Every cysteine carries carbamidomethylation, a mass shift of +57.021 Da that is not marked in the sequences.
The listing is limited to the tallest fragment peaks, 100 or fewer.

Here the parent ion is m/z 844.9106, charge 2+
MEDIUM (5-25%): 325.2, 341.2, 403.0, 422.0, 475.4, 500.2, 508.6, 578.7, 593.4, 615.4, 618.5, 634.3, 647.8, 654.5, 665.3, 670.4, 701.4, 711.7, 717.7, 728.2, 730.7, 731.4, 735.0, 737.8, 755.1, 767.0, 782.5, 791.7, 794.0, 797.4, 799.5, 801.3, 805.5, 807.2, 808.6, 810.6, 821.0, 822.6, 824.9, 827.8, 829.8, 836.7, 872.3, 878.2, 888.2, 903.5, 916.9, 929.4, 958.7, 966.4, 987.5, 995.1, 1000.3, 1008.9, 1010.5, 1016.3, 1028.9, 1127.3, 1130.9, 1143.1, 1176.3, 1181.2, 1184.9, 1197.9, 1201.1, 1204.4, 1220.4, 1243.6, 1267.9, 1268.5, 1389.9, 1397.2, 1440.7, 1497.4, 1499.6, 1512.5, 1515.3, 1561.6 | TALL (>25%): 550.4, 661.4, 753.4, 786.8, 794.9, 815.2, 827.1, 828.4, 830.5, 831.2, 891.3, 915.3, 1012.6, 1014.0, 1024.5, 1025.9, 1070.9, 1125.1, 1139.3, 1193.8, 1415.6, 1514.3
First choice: [+43.0058]-IFVEESIYDEFVR (confidence 0.90)
Elemental formula: C78H113N17O25
Explained intensity: 15%
Cleavages seen: 7 of 12
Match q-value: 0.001
Source protein: Aldehyde dehydrogenase 1A1 (ALDH1A1, P00352)
Taxon: Homo sapiens
Order taken from the database: F2-E5, S6-I7, V12-R13
Peak identities:
- 828.4: y6
- 1415.6: b11
- 1024.5: b8
- 661.4: b5
- 550.4: y4
- 665.3: y5
- 1010.5: y8-H2O
- 1268.5: b10
- 767.0: y12²⁺

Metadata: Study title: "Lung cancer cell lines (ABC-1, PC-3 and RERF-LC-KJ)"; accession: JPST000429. The sample is from Homo sapiens. The proteins were cleaved with trypsin. Peptides were fragmented with CID and the spectra were recorded on LTQ Orbitrap. Fragment tolerance: 0.5 m/z.